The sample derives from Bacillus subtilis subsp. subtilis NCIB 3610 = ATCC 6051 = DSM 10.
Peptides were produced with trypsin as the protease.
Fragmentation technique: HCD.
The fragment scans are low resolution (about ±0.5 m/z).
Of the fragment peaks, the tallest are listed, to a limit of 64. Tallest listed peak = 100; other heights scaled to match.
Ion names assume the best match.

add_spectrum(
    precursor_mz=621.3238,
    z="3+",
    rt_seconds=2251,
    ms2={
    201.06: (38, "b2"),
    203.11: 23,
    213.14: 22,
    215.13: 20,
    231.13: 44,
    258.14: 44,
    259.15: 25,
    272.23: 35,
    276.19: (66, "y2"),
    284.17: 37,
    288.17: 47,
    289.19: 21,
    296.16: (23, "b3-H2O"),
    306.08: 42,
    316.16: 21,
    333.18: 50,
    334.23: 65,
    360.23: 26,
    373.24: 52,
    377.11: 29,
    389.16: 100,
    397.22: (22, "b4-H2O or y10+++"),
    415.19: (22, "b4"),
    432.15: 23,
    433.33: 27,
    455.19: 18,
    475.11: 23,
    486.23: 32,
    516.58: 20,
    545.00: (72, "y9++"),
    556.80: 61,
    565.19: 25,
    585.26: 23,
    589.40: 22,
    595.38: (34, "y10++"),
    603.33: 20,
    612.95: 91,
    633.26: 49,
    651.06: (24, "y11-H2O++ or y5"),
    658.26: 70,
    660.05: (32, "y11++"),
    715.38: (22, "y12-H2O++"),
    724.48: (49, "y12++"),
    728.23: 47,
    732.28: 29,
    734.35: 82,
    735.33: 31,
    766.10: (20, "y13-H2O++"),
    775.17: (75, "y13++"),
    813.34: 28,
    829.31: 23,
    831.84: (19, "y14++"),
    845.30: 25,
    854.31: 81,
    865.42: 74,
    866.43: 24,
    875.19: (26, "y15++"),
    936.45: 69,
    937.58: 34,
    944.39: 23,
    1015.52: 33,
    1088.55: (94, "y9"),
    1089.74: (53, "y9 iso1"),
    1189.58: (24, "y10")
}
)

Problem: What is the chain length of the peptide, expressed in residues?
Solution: Its length is 16 residues.

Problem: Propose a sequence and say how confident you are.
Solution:
1. LSLTEETPAIRPYDEK, 0.99

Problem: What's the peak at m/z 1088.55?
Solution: The ion at m/z 1088.55 is y9, corresponding to the last 9 residues (PAIRPYDEK), charge 1+.

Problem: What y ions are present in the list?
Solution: y2, y9, y10, y11, y12, y13, y14 and y15.